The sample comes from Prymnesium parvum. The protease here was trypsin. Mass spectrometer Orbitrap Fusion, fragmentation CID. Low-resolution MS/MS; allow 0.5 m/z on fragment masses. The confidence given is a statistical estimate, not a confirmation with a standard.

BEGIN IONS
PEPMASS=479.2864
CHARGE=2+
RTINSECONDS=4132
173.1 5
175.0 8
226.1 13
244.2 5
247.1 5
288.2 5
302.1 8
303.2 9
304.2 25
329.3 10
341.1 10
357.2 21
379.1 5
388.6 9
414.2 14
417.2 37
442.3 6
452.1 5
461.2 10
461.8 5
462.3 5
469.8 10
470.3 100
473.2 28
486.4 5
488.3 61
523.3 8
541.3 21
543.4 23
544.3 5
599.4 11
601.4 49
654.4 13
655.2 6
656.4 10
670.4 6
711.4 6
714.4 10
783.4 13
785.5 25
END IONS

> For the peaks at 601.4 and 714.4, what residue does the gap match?
Gap of 113.0 observed, consistent with residue mass 113.1 for leucine or isoleucine (L/I).

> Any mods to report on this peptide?
No, none.

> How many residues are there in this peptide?
Number of residues: 9.

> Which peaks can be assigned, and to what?
y1 = 175.0, y2 = 304.2, y3 = 417.2, y4 = 488.3, y5 = 601.4, y6 = 714.4, y7 = 785.5, b2 = 173.1, b3 = 244.2, b4 = 357.2, b6 = 541.3, b7 = 654.4, b8 = 783.4, b3-H2O = 226.1, b6-H2O = 523.3, a5 = 442.3

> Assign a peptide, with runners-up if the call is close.
ATALLALER - 0.99

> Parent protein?
GST N-terminal domain-containing protein (AB1Y20_010775, A0AB34ISD6), residues 195 to 203.

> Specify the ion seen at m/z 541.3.
m/z 541.3: b6, the first 6 residues (ATALLA), charge 1+.

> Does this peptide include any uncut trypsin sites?
Zero missed sites.

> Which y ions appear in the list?
y1, y2, y3, y4, y5, y6 and y7.